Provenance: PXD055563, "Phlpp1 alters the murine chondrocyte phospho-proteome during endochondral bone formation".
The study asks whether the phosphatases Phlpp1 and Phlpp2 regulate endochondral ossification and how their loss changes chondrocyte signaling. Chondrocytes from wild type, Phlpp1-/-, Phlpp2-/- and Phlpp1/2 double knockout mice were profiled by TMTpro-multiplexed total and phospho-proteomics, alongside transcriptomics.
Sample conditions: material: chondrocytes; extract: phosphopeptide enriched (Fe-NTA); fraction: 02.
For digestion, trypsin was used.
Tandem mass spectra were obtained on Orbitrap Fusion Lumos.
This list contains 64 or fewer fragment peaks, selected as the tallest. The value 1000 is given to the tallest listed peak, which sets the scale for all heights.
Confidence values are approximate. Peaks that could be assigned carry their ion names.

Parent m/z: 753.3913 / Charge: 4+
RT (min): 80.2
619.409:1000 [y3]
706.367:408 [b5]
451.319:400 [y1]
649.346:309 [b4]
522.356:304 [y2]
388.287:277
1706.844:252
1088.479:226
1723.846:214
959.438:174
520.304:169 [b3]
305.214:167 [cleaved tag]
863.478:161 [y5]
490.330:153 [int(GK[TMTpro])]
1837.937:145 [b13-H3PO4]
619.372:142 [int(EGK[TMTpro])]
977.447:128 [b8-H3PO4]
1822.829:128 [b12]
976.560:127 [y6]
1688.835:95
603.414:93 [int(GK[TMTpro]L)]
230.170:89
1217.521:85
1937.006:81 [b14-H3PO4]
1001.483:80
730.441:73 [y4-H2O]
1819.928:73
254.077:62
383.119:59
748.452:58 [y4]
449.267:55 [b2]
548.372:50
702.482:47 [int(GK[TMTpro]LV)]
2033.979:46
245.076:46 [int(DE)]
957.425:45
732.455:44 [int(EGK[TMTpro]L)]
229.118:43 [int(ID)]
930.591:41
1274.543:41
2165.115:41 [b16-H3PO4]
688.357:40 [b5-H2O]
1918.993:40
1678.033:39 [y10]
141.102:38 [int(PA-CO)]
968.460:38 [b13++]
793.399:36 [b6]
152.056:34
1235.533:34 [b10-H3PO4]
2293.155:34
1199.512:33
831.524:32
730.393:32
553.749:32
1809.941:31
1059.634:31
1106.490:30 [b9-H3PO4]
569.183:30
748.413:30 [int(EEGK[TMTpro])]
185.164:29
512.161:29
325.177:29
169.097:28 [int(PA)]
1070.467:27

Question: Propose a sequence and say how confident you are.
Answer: [TMTpro]-GSAEGSS[Phospho]DEEGK[TMTpro]LVIDEPAK[TMTpro]
Estimated probability: 0.98
Not ruled out: none

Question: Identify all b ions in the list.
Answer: b2, b3, b4, b5, b6, b12 and b13.